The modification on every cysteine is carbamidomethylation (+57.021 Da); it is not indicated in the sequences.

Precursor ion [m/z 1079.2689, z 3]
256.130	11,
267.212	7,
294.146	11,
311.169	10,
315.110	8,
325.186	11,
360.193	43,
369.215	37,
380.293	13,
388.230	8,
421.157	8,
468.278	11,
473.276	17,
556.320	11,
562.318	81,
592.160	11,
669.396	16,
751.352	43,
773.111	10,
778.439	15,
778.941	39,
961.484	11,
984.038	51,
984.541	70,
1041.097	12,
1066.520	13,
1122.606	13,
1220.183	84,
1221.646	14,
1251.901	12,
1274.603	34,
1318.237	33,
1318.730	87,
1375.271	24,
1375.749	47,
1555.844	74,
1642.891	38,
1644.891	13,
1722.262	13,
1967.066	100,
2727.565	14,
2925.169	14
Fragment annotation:
internal-IPN 325.186
internal-PVY 360.193
b4-H2O 369.215
y8++ 468.278
internal-PVYI 473.276
internal-PVPVYI 669.396
y15++ 778.439
y15++ isotope 778.941
y19++ 984.038
y19++ isotope 984.541
y23++ 1220.183
y25++ 1318.237
y25++ isotope 1318.730
y26++ 1375.271
y15 1555.844
y16 1642.891
y19 1967.066
Match: VLSSVNPVPVYIPNLSPPANAGITLPTRGYK at M+1, 0.50 / VLSSVN[+0.9840]PVPVYIPNLSPPANAGITLPTRGYK, 0.05
Either deamidation, or the instrument picked a heavier isotope.
Measured neutral mass: 3234.785 Da (M+1 peak)

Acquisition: Organism of origin: Homo sapiens. The protease used was trypsin. Fragmentation technique: HCD.